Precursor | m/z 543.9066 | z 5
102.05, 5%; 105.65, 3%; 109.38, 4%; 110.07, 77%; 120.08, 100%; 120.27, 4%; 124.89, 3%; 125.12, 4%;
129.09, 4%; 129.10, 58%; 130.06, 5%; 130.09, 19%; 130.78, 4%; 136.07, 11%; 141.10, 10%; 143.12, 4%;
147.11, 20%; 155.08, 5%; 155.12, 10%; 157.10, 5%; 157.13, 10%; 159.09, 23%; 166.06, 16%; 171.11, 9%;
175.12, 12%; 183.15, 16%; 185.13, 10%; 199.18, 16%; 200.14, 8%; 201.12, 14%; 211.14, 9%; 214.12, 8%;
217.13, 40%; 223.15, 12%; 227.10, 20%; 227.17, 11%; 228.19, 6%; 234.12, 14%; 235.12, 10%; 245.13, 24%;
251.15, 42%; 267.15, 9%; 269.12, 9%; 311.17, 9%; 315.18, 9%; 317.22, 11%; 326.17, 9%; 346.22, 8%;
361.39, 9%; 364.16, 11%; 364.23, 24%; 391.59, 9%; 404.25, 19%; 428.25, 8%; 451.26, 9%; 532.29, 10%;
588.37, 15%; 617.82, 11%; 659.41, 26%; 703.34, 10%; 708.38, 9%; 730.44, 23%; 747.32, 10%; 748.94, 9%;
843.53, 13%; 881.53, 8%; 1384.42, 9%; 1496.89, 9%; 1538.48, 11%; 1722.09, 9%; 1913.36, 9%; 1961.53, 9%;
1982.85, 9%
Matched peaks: {"immonium E": 102.05, "immonium H": 110.07, "immonium F": 120.08, "y1-H2O": 129.10, "y1-NH3": 130.09, "internal GI-CO": 143.12, "y1": 147.11, "internal LA-CO": 157.13, "immonium W": 159.09, "internal GI": 171.11, "internal LA": 185.13, "a2": 199.18, "internal LS": 201.12, "internal AAA": 214.12, "internal PF-CO": 217.13, "internal IH-CO": 223.15, "internal PE": 227.10, "b2": 227.17, "internal HP": 235.12, "internal PF": 245.13, "internal IH": 251.15, "internal WK": 315.18, "y3": 317.22, "b3-H2O": 346.22, "internal PEH": 364.16, "b3": 364.23, "y4": 404.25, "y6": 588.37, "y7": 659.41, "internal PEHPEL": 703.34, "y8": 730.44, "y14++": 748.94, "y9": 843.53}
Best match: IIHPFFTPEHPELWKLAAALSGIK
Certainty: 0.90
Other contenders: none
Calculated monoisotopic mass: 2714.4948 Da
Precursor mass error: +0.7 ppm
Order not fixed by the main ion series: P4-H10, P11-K15, A19-L20, G22-I23

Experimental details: Conditions of this sample: run type: standard. These are HCD spectra. These are synthetic peptides, not a digest.